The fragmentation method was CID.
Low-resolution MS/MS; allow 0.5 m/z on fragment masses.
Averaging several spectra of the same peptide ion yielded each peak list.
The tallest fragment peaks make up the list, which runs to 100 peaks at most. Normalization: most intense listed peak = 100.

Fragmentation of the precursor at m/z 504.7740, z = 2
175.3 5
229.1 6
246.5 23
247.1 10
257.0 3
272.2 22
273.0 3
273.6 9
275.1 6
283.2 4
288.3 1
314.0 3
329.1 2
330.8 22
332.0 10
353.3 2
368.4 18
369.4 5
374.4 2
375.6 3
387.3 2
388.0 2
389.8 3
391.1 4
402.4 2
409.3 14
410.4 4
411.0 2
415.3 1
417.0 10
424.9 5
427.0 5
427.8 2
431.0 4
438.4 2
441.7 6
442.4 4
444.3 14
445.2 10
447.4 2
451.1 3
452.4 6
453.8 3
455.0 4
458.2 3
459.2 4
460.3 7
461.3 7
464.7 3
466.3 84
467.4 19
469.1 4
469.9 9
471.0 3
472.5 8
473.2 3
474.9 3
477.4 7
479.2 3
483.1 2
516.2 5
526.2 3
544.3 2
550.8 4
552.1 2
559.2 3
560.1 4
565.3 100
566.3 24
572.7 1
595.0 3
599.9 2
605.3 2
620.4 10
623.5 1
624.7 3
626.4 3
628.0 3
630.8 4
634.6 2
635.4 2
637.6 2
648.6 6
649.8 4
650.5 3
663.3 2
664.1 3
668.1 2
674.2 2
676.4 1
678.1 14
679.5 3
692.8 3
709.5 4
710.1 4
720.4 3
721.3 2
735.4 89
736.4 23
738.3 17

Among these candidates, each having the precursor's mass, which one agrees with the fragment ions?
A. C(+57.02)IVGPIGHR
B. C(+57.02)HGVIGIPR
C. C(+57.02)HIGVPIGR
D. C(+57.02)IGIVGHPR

Answer D: C(+57.02)IGIVGHPR. The number of matched b and y ions is 5 for A, 7 for B, 5 for C and 14 for D.

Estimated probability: 0.99
Peaks accounted for: [(272.2, "y2 +PR"), (409.3, "y3 +H"), (466.3, "y4 +G"), (565.3, "y5 +V"), (735.4, "y7 +GI"), (368.4, "y7²⁺"), (444.3, "b4"), (410.4, "y3+i"), (467.4, "y4+i"), (566.3, "y5+i"), (736.4, "y7+i")]